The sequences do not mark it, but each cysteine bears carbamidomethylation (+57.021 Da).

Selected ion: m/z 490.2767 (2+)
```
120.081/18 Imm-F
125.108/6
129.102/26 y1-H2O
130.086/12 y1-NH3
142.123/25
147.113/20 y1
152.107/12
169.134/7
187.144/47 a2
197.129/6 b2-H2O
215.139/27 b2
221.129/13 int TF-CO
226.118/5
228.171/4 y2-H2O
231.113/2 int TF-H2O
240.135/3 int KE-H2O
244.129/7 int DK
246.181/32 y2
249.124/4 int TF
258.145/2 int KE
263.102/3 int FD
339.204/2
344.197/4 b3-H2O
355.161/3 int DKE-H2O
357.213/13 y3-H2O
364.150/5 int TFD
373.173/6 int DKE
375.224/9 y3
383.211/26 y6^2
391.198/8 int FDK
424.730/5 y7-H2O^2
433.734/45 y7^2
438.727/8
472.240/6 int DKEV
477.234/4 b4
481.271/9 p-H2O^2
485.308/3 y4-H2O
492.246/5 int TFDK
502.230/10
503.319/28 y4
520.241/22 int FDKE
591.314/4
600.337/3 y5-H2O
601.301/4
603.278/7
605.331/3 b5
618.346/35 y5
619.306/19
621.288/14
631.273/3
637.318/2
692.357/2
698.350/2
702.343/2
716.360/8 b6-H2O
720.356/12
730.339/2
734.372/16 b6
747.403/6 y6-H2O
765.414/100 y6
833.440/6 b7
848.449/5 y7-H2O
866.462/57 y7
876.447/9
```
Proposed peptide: LTFDKEVK (confidence 99%)
Calculated monoisotopic mass: 978.5386 Da
Precursor mass error: +0.3 ppm
Matched intensity: 81%
Backbone bonds with an ion: 7 of 7
Protein match: Natural cytotoxicity triggering receptor 3 ligand 1 (NCR3LG1, Q68D85)
Residues: 70-77
Organism: Homo sapiens
Residues the ladder does not order: none

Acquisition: Source species: Homo sapiens. Peptides were fragmented with HCD.